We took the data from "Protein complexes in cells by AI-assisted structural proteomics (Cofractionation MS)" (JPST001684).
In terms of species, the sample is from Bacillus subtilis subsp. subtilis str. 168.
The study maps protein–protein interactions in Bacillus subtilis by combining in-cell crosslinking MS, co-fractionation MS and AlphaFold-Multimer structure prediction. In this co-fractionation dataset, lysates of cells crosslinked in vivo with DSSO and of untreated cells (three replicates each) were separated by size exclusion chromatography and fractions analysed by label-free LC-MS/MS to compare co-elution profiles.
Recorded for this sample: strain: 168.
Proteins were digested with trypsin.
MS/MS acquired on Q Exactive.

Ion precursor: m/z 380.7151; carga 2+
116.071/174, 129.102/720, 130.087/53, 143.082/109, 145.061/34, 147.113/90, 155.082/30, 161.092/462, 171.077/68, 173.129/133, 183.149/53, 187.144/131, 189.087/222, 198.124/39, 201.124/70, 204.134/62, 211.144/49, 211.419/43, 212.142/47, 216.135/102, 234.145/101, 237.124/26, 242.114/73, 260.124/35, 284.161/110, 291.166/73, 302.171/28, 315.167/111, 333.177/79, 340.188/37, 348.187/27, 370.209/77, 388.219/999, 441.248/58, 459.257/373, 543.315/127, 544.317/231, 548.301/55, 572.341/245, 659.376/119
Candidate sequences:
- TSLAPGSK, 0.99
Modifications: none
Calculated mass: 759.4127 Da
Error: +3.9 ppm
Explained intensity: 75%
Protein's organism: Bacillus subtilis
Precursor neutral mass: 759.416 Da
Identified fragments: 147.113 y1, 234.145 y2, 291.166 y3, 388.219 y4, 459.257 y5, 572.341 y6, 659.376 y7, 189.087 b2, 302.171 b3, 129.102 y1-H2O, 130.087 y1-NH3, 216.135 y2-H2O, 370.209 y4-H2O, 441.248 y5-H2O, 171.077 b2-H2O, 284.161 b3-H2O, 161.092 a2, 145.061 internal-GS, 155.082 internal-PG, 173.129 internal-SL-CO, 201.124 internal-SL, 242.114 internal-PGS